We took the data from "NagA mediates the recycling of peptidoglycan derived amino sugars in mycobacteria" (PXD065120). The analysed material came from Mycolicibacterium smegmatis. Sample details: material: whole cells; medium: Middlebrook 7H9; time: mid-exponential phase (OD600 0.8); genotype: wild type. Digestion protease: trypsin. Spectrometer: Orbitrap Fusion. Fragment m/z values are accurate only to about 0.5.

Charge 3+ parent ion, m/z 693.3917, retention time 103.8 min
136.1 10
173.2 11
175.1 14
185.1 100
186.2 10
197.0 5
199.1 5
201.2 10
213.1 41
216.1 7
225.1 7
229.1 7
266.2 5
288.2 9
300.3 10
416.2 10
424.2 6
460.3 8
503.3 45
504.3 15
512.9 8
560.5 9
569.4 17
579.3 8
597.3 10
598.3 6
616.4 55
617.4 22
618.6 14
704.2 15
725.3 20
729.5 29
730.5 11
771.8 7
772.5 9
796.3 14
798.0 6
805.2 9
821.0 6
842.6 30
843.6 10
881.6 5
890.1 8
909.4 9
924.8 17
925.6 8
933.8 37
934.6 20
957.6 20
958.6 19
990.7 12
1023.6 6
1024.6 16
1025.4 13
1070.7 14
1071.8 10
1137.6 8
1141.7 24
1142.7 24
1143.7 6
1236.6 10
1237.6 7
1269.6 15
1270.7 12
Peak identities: 175.1 -> y1, 185.1 -> a2, 213.1 -> b2, 288.2 -> y2, 300.3 -> b3, 416.2 -> y3, 460.3 -> b9-H2O++, 503.3 -> y4, 504.3 -> y4 M+1, 616.4 -> y5, 617.4 -> y5 M+1, 704.2 -> y12++, 729.5 -> y6, 730.5 -> y6 M+1, 805.2 -> y14++, 842.6 -> y7, 843.6 -> y7 M+1, 890.1 -> y16++, 933.8 -> y17++, 957.6 -> y8, 1070.7 -> y9, 1071.8 -> y9 M+1, 1141.7 -> y10, 1236.6 -> b12, 1237.6 -> b12 M+1, 1269.6 -> y11, 1270.7 -> y11 M+1
Proposed peptide: VLSGLDSHQAIDLLISQLR (confidence 99%)
Modified residues: none
Elemental formula: C91H156N26O29
Explained intensity: 61%
Backbone bonds with an ion: 15 of 18
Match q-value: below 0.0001
Organism: Mycolicibacterium smegmatis
Observed mass: 2077.153 Da